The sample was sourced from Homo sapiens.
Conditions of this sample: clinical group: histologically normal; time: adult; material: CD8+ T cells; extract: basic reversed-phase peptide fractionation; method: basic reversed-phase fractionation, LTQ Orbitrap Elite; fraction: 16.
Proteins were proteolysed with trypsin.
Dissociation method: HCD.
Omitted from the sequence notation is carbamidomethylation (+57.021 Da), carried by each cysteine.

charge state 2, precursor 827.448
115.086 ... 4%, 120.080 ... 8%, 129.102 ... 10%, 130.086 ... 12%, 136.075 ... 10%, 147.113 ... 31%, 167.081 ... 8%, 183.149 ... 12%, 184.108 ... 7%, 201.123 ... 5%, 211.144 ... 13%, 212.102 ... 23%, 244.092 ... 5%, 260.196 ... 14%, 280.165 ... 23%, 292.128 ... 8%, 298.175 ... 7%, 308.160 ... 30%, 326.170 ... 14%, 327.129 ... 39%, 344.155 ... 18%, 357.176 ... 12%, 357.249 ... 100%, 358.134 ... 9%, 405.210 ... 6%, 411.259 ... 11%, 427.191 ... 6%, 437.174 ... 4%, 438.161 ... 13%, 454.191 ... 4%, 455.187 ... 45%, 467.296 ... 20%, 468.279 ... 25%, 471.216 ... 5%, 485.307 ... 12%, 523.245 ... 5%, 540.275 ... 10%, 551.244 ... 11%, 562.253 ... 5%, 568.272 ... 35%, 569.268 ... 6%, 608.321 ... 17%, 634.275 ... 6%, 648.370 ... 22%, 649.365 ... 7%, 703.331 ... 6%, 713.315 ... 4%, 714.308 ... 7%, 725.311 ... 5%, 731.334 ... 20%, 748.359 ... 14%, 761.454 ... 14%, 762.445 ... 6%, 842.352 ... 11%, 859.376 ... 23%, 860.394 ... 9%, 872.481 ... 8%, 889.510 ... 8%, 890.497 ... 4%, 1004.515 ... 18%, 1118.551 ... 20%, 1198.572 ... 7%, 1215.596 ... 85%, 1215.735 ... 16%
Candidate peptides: {"(pyro)-QTLLPNDQLYQPLK": "99%"}
PTMs: cyclisation to pyroglutamate on the N-terminus
Elemental formula: C76H120N18O23
Calculated mass: 1652.8774 Da
Matched intensity: 54%
Organism: Homo sapiens
Observed mass: 1652.881 Da
Order taken from the database: Q1-L3, P5-D7
Fragment matches: 147.11: y1+, 260.20: y2+, 357.25: y3+, 485.31: y4+, 648.37: y5+, 761.45: y6+, 889.51: y7+, 608.32: y10++, 326.17: b3+, 129.10: y1-H2O+, 130.09: y1-NH3+, 467.30: y4-H2O+, 468.28: y4-NH3+, 872.48: y7-NH3+, 308.16: b3-H2O+, 298.18: a3+, 327.13: internal-PND, 357.18: internal-DQL, 358.13: internal-NDQ, 405.21: internal-QLY, 455.19: internal-PNDQ, 471.22: internal-NDQL, 568.27: internal-PNDQL, 731.33: internal-PNDQLY, 136.08: imm(Y)